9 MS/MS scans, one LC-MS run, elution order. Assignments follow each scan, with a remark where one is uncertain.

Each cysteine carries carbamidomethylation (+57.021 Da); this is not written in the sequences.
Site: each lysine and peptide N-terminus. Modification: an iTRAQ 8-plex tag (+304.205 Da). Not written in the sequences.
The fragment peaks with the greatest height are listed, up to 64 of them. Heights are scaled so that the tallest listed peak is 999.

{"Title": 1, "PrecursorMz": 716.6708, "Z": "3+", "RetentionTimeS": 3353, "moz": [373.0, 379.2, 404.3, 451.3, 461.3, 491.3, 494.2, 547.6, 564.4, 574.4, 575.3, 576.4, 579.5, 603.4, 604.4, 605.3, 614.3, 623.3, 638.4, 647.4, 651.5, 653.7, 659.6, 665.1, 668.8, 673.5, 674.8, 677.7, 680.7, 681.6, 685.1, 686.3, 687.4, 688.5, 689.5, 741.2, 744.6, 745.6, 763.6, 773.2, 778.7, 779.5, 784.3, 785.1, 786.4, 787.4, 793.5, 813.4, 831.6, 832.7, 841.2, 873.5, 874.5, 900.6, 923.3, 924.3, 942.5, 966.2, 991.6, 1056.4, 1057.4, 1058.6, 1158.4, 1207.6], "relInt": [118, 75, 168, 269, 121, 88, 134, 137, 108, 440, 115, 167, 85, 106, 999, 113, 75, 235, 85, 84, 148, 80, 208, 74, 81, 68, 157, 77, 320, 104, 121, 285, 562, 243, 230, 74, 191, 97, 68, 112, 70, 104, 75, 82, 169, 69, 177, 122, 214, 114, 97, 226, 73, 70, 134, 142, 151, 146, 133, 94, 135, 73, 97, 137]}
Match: VGLIGSCTNS[Dehydrated]SYEDM[Oxidation]GR
ID confidence: 70%
Also possible: VGLIGSCTNSS[Dehydrated]YEDM[Oxidation]GR - 10%; VGLIGSCT[Dehydrated]NSSYEDM[Oxidation]GR - 10%
Fragment matches (first sequence): 687.4 [b4], 574.4 [b3], 688.5 [b4+i], 623.3 [y5], 873.5 [y7], 831.6 [b6], 744.6 [b5], 786.4 [y6], 404.3 [b1], 942.5 [y8], 494.2 [y4], 991.6 [b7], 461.3 [b2], 575.3 [b3+i], 832.7 [b6+i], 745.6 [b5+i], 1056.4 [y9], 638.4 [b10(2+)], 579.5 [y10(2+)], 379.2 [y3], 874.5 [y7+i], 787.4 [y6+i], 763.6 [b12(2+)]

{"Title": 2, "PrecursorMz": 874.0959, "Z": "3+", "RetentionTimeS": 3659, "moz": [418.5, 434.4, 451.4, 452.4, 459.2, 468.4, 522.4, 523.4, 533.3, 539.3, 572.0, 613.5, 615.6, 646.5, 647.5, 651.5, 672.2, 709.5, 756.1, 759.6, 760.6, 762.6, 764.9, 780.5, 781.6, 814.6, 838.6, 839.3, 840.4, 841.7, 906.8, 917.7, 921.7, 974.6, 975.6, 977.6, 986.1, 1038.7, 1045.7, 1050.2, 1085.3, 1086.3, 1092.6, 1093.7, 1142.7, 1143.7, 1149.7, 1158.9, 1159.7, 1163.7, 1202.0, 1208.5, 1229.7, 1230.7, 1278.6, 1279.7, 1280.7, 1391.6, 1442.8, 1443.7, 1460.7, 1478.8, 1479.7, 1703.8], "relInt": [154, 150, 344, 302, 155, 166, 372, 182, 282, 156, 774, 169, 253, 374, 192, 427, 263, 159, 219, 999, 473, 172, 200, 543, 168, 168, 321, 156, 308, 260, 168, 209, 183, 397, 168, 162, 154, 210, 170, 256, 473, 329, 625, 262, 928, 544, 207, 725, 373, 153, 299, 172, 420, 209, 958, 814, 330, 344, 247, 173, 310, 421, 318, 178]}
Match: FSGW[Dioxidation]YDADLSPAGHEEAK
ID confidence: 85%
Also possible: another sequence or form - 15%
Fragment matches: 1278.6 [b8], 1142.7 [y8], 1279.7 [b8+i], 572.0 [y8(2+)], 1092.6 [b6], 1143.7 [y8+i], 780.5 [y4], 1085.3 [y17(2+)], 651.5 [y3], 1478.8 [b10], 1229.7 [y9], 974.6 [y6], 522.4 [y2], 1391.6 [b9], 451.4 [y1], 1479.7 [b10+i], 672.2 [y10(2+)], 1093.7 [b6+i], 1050.2 [b16(2+)], 615.6 [y9(2+)], 756.1 [y12-H2O(2+)], 1230.7 [y9+i], 917.7 [y5], 764.9 [y12(2+)], 1703.8 [b13], 1045.7 [y7], 781.6 [y4+i], 975.6 [y6+i], 814.6 [b4], 977.6 [b5], 539.3 [b2], 1163.7 [b7], 434.4 [y1-NH3]

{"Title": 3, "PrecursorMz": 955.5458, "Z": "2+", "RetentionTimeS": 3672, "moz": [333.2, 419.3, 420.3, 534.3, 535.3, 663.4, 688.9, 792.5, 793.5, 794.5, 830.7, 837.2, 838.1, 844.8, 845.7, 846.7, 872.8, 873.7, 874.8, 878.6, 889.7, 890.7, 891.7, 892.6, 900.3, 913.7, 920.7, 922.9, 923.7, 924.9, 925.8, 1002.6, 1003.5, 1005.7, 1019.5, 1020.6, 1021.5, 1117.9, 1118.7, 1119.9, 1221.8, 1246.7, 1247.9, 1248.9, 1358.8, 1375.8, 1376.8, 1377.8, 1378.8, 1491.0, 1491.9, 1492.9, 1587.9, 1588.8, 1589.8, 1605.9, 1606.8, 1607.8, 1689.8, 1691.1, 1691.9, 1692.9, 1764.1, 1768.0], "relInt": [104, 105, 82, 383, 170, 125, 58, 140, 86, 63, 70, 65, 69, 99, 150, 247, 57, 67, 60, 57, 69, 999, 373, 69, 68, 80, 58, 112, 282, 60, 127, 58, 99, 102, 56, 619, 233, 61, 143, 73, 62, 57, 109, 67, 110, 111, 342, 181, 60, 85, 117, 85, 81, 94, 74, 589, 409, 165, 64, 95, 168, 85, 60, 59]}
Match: NDEELN[Deamidated]KLLGR
ID confidence: 99%
Fragment matches: 890.7 [y5], 1020.6 [b6], 534.3 [b2], 891.7 [y5+i], 1376.8 [y9], 1021.5 [b6+i], 1377.8 [y9+i], 535.3 [b2+i], 1118.7 [y7], 792.5 [b4], 663.4 [b3], 1491.9 [y10], 1358.8 [y9-H2O], 1247.9 [y8], 419.3 [b1], 1005.7 [y6], 1003.5 [b6-NH3], 793.5 [b4+i], 1492.9 [y10+i], 1119.9 [y7+i], 873.7 [y5-NH3], 1248.9 [y8+i], 1002.6 [b6-H2O], 688.9 [y9(2+)]

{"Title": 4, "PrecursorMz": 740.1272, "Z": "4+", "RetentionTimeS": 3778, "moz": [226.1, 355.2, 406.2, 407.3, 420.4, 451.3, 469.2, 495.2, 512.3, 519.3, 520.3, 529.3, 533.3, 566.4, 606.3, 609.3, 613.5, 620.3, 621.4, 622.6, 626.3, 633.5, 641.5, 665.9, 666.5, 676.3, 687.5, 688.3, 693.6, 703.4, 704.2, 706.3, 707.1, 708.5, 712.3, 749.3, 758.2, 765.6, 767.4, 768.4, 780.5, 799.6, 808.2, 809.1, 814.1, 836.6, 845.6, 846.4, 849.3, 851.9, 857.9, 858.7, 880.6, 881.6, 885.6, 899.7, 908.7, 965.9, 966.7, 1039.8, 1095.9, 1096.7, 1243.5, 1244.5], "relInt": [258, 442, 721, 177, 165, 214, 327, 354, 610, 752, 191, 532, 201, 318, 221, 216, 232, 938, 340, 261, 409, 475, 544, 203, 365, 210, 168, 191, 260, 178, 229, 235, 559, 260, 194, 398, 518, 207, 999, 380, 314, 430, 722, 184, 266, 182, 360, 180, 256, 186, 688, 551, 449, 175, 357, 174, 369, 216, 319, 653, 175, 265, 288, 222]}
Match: TIM[Oxidation]VDDSKTVTDM[Dioxidation]LMTICAR
ID confidence: 65%
Also possible: TIM[Oxidation]VDDSKTVTDMLM[Dioxidation]TICAR - 25%
Fragment matches (first sequence): 620.3 [y5], 519.3 [y4], 406.2 [y3], 857.9 [b10(2+)], 1039.8 [y15(2+)], 758.2 [b8(2+)], 880.6 [b5], 626.3 [y13(3+)], 908.7 [b11(2+)], 666.5 [b3], 621.4 [y5+i], 1243.5 [y10], 693.6 [y15(3+)], 613.5 [y10-H2O(2+)], 1244.5 [y10+i], 965.9 [b12(2+)], 765.6 [b4], 520.3 [y4+i], 407.3 [y3+i], 881.6 [b5+i], 899.7 [b11-H2O(2+)]

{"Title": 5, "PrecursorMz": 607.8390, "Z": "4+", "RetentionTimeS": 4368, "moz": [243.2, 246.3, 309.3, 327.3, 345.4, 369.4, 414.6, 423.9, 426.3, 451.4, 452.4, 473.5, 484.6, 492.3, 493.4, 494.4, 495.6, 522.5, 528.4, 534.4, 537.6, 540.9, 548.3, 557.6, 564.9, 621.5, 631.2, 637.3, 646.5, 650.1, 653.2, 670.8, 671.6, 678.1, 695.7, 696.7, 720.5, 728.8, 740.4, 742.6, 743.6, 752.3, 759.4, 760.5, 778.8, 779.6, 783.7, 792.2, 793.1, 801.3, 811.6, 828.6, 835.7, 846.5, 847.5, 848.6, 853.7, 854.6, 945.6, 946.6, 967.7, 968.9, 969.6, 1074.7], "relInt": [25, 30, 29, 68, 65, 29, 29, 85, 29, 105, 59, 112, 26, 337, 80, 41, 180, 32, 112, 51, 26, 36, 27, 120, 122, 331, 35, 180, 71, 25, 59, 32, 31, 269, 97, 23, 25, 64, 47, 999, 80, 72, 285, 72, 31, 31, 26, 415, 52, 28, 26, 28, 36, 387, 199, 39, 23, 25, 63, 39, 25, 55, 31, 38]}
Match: KFDEILEVSD[Dehydrated]GIM[Oxidation]VAR
ID confidence: 75%
Also possible: KFDEILEVS[Dehydrated]DGIM[Oxidation]VAR - 10%; another sequence or form - 15%
Fragment matches (first sequence): 742.6 [b7(2+)], 792.2 [b8(2+)], 846.5 [y8 or y15(2+)], 492.3 [y4], 621.5 [b5(2+)], 759.4 [y7], 678.1 [b6(2+)], 564.9 [b4(2+)], 473.5 [y9(2+)], 423.9 [y8(2+)], 493.4 [y4+i], 760.5 [y7+i], 327.3 [y3-H2O], 345.4 [y3], 945.6 [y9], 946.6 [y9+i], 1074.7 [y10], 835.7 [b9(2+)], 246.3 [y2]

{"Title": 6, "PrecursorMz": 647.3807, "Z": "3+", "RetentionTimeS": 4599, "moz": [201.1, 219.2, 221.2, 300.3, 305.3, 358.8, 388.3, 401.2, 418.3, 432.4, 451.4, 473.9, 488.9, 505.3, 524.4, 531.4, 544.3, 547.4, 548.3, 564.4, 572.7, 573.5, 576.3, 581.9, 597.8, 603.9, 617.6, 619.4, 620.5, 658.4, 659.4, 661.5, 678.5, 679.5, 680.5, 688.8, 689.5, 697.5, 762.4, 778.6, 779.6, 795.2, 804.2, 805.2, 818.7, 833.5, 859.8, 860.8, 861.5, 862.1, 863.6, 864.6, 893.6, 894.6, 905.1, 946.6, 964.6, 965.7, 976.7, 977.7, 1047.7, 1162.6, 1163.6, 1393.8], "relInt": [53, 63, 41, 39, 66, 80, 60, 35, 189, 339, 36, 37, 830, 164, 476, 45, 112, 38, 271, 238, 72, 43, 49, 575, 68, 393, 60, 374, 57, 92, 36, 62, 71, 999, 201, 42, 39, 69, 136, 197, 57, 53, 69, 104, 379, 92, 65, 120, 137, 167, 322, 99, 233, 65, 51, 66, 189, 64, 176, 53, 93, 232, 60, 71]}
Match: TVNPFLADVDKL
ID confidence: 99%
Fragment matches: 679.5 [y3], 488.9 [b6(2+)], 581.9 [b8(2+)], 524.4 [b7(2+)], 619.4 [b3], 432.4 [b5(2+)], 863.6 [b5], 564.4 [y2], 893.6 [y5], 1162.6 [b8], 680.5 [y3+i], 778.6 [y4], 964.6 [y6], 976.7 [b6], 505.3 [b2], 864.6 [b5+i], 1047.7 [b7], 946.6 [y6-H2O], 894.6 [y5+i], 965.7 [y6+i], 1163.6 [b8+i], 620.5 [b3+i], 779.6 [y4+i], 977.7 [b6+i], 905.1 [b11(2+)], 547.4 [y2-NH3], 473.9 [y6-H2O(2+)]

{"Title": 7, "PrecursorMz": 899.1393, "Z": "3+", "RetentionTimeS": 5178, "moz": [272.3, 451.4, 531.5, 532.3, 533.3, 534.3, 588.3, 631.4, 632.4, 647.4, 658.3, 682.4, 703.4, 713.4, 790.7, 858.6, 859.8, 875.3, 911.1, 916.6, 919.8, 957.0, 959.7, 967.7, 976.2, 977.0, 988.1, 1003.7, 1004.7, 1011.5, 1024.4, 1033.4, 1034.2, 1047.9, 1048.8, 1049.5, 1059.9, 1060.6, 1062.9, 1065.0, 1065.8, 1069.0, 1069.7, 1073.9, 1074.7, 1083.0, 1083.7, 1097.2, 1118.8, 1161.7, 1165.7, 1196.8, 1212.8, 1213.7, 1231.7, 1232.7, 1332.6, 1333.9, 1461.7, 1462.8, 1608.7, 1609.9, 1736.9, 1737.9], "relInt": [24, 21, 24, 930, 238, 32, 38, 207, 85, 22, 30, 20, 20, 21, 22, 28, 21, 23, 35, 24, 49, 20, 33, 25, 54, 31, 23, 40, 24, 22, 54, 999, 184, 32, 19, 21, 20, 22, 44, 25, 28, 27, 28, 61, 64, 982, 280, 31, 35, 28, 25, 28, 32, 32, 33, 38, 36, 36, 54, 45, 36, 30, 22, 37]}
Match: FD[Dehydrated]GALNVDLTEFQTNLVPYPR
ID confidence: 75%
Also possible: FDGALNVD[Dehydrated]LTEFQTNLVPYPR - 5%; another sequence or form - 20%
Fragment matches (first sequence): 1033.4 [b16(2+)], 1083.0 [b17(2+)], 532.3 [y4], 533.3 [y4+i], 631.4 [y5], 632.4 [y5+i], 1461.7 [b11], 1462.8 [b11+i], 1003.7 [b7], 588.3 [b3-H2O], 1608.7 [b12], 1332.6 [b10], 959.7 [y8], 1231.7 [b9], 1213.7 [b9-H2O], 1212.8 [b19(2+)], 1609.9 [b12+i], 858.6 [y7], 1069.7 [y9-H2O], 1004.7 [b7+i], 272.3 [y2], 1736.9 [b13], 682.4 [y11(2+)]

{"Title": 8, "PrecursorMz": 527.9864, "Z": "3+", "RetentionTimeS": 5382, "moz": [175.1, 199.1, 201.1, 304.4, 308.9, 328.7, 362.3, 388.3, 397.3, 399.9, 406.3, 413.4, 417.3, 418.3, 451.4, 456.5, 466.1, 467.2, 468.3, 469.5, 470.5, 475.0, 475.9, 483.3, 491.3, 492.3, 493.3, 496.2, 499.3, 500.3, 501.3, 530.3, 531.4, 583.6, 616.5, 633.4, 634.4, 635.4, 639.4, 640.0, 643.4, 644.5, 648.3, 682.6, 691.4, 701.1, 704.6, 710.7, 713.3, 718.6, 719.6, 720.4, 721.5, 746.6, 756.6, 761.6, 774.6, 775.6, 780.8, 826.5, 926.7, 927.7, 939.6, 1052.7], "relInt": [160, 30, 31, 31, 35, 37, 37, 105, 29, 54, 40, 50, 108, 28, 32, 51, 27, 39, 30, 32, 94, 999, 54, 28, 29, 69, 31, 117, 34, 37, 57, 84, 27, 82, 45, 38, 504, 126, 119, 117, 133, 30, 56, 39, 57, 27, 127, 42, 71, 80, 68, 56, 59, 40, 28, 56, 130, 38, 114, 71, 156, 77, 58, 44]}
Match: TIDGILLLIER with a sodium ion in place of a proton (+21.982 Da) (unlocalised)
ID confidence: 90%
Fragment matches: 175.1 [y1], 926.7 [y8], 643.4 [y5], 704.6 [b10(2+)], 640.0 [b9(2+)], 417.3 [y3], 470.5 [b6(2+)], 530.3 [y4], 583.6 [b8(2+)], 927.7 [y8+i], 826.5 [b5], 713.3 [b4], 939.6 [b6], 1052.7 [b7], 406.3 [b1], 644.5 [y5+i], 491.3 [a2], 418.3 [y3+i], 756.6 [y6], 531.4 [y4+i]

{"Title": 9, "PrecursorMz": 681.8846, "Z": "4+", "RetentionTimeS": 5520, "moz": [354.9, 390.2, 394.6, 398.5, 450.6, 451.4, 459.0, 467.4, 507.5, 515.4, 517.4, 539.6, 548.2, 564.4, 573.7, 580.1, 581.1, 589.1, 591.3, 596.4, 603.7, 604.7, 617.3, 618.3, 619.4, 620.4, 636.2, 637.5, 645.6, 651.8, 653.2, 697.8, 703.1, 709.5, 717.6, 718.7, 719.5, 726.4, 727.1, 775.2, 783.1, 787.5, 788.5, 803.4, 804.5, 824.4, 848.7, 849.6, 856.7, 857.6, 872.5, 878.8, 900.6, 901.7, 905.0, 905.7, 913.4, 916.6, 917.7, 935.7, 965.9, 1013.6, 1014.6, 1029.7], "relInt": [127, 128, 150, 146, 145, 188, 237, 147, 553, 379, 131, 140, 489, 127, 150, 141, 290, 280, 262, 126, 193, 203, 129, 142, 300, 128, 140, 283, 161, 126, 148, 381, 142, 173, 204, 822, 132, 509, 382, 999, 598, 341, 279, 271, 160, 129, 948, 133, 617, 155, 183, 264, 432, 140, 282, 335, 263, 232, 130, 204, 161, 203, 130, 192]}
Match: not identified

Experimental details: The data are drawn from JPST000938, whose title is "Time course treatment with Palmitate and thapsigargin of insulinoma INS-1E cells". This one is from Rattus rattus. Experimental condition: material: INS-1E insulinoma cells; strain: INS-1E. Protein cleavage by trypsin. These are CID spectra acquired on LTQ Orbitrap Velos. Fragment m/z values are accurate only to about 0.5.